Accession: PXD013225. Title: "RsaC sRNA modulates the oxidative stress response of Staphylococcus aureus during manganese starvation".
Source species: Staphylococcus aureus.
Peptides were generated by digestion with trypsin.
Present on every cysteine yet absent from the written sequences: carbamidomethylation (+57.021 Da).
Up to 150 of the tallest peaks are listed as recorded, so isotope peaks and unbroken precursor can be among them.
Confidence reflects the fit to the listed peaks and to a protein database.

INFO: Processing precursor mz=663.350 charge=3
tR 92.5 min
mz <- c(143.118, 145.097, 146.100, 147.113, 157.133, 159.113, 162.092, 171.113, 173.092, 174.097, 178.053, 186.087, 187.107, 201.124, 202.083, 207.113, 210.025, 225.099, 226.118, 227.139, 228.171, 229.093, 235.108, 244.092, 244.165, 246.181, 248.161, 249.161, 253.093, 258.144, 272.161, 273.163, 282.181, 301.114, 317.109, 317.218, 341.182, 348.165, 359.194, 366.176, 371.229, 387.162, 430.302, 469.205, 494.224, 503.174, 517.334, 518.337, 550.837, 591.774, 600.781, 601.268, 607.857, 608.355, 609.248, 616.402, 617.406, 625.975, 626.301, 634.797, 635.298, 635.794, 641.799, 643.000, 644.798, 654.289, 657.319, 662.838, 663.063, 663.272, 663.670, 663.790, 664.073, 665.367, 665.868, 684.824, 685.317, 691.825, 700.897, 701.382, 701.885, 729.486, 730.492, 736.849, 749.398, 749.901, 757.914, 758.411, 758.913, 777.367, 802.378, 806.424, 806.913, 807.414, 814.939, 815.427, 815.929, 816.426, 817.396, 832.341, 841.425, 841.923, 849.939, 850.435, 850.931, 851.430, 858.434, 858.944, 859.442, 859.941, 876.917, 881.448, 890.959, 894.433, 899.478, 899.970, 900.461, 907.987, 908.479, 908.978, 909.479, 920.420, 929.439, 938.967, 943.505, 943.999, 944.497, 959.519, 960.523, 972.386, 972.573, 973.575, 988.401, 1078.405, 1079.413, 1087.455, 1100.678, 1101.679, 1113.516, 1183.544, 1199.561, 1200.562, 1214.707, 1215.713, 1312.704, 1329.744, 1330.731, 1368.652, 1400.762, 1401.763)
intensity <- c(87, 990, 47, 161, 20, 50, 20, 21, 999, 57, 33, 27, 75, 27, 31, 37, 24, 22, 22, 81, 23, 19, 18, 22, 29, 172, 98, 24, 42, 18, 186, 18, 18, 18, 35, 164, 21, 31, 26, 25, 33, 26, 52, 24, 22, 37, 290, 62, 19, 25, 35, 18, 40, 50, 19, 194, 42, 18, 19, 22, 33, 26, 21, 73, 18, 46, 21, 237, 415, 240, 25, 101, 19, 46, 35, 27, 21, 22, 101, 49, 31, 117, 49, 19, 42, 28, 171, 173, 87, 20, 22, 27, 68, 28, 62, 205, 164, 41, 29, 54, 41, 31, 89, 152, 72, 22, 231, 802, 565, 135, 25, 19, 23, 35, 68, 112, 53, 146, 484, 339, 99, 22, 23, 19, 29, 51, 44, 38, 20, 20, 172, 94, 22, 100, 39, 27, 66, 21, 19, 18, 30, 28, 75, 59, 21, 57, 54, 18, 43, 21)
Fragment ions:
mz,ion
147.113,y(1) +K
246.181,y(2) +V
317.218,y(3) +A
159.113,y(3)^2
430.302,y(4) +L
517.334,y(5) +S
616.402,y(6) +V
729.486,y(7) +L
972.573,y(9) +NE
1100.678,y(10) +K
550.837,y(10)^2
1214.707,y(11) +N
607.857,y(11)^2
1329.744,y(12) +D
665.367,y(12)^2
1400.762,y(13) +A
700.897,y(13)^2
757.914,y(14)^2 +N
815.427,y(15)^2 +N[Deamidated]
858.944,y(16)^2 +S
908.479,y(17)^2 +V
943.999,y(18)^2 +A
173.092,b(2) +TA
272.161,b(3) +V
359.194,b(4) +S
228.171,y(2)-H2O
1312.704,y(12)-NH3
749.398,y(14)-NH3^2
806.424,y(15)-H2O^2
806.913,y(15)-NH3^2
849.939,y(16)-H2O^2
850.435,y(16)-NH3^2
899.478,y(17)-H2O^2
899.970,y(17)-NH3^2
341.182,b(4)-H2O
145.097,a(2)
244.165,a(3)
143.118,internal AV-CO
171.113,internal AV
186.087,internal NA
187.107,internal VS
201.124,internal SL
244.092,internal NE
258.144,internal AVS
301.114,internal N[Deamidated]NA
317.109,internal SN[Deamidated]N
371.229,internal VSLA
146.100,a(2) isotope
174.097,b(2) isotope
273.163,b(3) isotope
518.337,y(5) isotope
608.355,y(11)^2 isotope
617.406,y(6) isotope
665.868,y(12)^2 isotope
730.492,y(7) isotope
749.901,y(14)-NH3^2 isotope
758.411,y(14)^2 isotope
758.913,y(14)^2 2nd isotope
807.414,y(15)-NH3^2 isotope
815.929,y(15)^2 isotope
816.426,y(15)^2 2nd isotope
850.931,y(16)-NH3^2 isotope
851.430,y(16)-NH3^2 2nd isotope
859.442,y(16)^2 isotope
859.941,y(16)^2 2nd isotope
908.978,y(17)^2 isotope
909.479,y(17)^2 2nd isotope
944.497,y(18)^2 isotope
973.575,y(9) isotope
1101.679,y(10) isotope
1215.713,y(11) isotope
1401.763,y(13) isotope
Putative peptide: TAVSN[Deamidated]NADNKNELVSLAVK
Estimated probability: 0.90
Close rivals: TAVSNN[Deamidated]ADNKNELVSLAVK (0.05)
The peaks do not settle the modification site.
Mods: deamidation on N5
Calculated monoisotopic mass: 1987.0222 Da
Matched intensity: 72%
Organism: Staphylococcus aureus
Observed mass: 1987.028 Da
Order taken from the database: N11-E12